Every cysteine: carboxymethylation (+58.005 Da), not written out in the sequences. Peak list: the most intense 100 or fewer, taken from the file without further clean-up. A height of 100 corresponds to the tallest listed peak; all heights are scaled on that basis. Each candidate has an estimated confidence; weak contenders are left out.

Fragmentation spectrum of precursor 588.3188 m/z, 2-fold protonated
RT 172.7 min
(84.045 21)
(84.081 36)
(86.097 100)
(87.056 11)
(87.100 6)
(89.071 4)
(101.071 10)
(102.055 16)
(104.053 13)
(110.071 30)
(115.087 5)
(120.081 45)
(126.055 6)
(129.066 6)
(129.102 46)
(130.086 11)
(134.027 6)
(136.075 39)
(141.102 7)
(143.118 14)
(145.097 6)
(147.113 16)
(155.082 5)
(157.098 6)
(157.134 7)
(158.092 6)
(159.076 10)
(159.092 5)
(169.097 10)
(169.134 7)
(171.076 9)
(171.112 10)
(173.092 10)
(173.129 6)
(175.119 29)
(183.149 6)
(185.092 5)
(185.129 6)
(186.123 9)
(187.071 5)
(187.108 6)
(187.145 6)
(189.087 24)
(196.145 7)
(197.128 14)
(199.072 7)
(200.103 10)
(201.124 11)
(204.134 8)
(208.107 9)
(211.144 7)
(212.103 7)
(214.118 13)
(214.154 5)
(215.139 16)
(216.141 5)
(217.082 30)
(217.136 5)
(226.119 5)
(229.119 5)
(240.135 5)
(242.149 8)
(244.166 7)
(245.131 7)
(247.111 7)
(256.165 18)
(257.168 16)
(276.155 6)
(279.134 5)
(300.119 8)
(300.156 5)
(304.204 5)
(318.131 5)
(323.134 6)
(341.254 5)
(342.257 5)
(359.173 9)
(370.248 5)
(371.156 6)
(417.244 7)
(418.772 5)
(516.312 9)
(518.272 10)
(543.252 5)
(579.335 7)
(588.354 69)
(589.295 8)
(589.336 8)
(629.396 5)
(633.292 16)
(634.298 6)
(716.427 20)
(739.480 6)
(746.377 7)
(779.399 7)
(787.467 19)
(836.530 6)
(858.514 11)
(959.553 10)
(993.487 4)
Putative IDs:
1) SETAASLVLER (0.99)
Theoretical neutral mass: 1174.6194 Da
Precursor error: +3.1 ppm
Taxon: Callithrix jacchus
Cleavage: one end was not made by the enzyme
Peak annotations: immonium E-18 = 84.045, immonium L/I = 86.097, immonium L/I M+1 = 87.100, immonium E = 102.055, y1-17 = 158.092, y1 = 175.119, a2 = 189.087, b2-18 = 199.072, b2 = 217.082, b3-18 = 300.119, b3 = 318.131, b4-18 = 371.156, y3 = 417.244, y4 = 516.312, y5 = 629.396, y6 = 716.427, y7 = 787.467, y8 = 858.514, y9 = 959.553

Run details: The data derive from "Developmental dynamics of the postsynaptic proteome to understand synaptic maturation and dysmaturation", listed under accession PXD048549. The study's record names Callithrix jacchus and Mus musculus. Recorded for this sample: health: normal; time: adult; extract: postsynaptic density fraction. Proteolytic enzyme: trypsin. Spectra from Q Exactive HF-X, fragmentation method HCD.